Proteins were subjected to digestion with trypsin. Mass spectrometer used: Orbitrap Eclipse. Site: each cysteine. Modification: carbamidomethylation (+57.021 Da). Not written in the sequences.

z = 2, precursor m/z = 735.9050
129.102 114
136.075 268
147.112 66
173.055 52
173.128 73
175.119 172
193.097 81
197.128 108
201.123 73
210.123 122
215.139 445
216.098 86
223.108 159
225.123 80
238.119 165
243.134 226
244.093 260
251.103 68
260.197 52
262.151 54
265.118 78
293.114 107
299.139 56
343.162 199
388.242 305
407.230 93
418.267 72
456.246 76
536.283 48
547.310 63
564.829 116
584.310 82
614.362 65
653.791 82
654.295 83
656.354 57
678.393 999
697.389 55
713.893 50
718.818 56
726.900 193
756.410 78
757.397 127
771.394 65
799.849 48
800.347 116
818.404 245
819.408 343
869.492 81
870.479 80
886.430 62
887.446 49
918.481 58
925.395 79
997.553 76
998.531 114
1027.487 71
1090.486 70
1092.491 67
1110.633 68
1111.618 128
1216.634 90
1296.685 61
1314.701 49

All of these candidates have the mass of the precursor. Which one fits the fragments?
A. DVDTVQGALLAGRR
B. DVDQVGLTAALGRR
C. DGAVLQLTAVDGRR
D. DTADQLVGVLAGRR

C - DGAVLQLTAVDGRR. Matched b and y fragment ions: 4 for A, 4 for B, 12 for C and 4 for D.

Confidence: 99%
Annotation: y1 (175.119), y3 (388.242), y10(2+) (564.829), y11(2+) (614.362), y13(2+) (678.393), b2 (173.055), b3 (244.093), b4 (343.162), b5 (456.246), b6 (584.310), b7 (697.389), b13 (1296.685), y6-NH3 (656.354), y7-H2O (756.410), y7-NH3 (757.397), y8-H2O (869.492), y8-NH3 (870.479), y9-H2O (997.553), y9-NH3 (998.531), y10-H2O (1110.633), y10-NH3 (1111.618), a3 (216.098), parent-H2O(2+) (726.900), int(LT-H2O) (197.128), int(LT) (215.139)
Apparently also in the isolation window: ELISYYESQGM(ox)DSHEASLK (3+), giving y1 (147.112), b2 (243.134), y2 (260.197), y4 (418.267), y5 (547.310), y8 (886.430), y10 (1090.486)